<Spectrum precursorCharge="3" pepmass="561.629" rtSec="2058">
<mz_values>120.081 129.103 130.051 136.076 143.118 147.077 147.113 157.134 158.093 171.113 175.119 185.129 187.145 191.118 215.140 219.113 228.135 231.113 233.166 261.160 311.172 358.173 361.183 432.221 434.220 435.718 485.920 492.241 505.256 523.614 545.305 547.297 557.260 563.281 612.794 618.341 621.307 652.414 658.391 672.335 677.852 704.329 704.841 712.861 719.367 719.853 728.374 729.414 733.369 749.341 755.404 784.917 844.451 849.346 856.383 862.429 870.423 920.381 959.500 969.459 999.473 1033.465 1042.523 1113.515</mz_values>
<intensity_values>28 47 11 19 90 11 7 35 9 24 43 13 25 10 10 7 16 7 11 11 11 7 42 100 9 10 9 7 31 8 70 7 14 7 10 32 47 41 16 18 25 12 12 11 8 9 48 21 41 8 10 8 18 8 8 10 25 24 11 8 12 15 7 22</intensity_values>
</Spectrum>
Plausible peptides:
#1 (carb)-AITLKNEHDIAQMR | very likely, 85%
Modified residues: carbamylation on the N-terminus | Monoisotopic mass: 1681.8570 Da | Bonds covered: 12 of 13 | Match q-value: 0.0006 | Protein match: Methionine aminopeptidase (map, A0A1R1JEM9) | Location: 2-15
Labelled peaks:
  158.093 y1-NH3
  175.119 y1
  228.135 b2
  311.172 b3-H2O
  434.220 y3
  435.718 y7 2+
  485.920 y12 3+
  505.256 y4
  523.614 y13 3+
  557.260 y9 2+
  612.794 y10-NH3 2+
  618.341 y5
  621.307 y10 2+
  677.852 y11 2+
  719.367 y12-H2O 2+
  728.374 y12 2+
  733.369 y6
  784.917 y13 2+
  870.423 y7
  999.473 y8
  1113.515 y9

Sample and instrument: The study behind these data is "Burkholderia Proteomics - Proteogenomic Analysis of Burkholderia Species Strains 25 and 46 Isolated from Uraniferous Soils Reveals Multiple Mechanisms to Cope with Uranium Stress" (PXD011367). Organism of origin: Burkholderia sp. H5.7(2011). Sample details: strain: SRS-46; genome: SAMN08567954; material: cells; treatment: untreated (no uranium); dose: 0 µM uranium; time: 1 day; medium: 4 M medium with 0.04% yeast extract. Proteins were subjected to digestion with trypsin. Acquired on Q Exactive.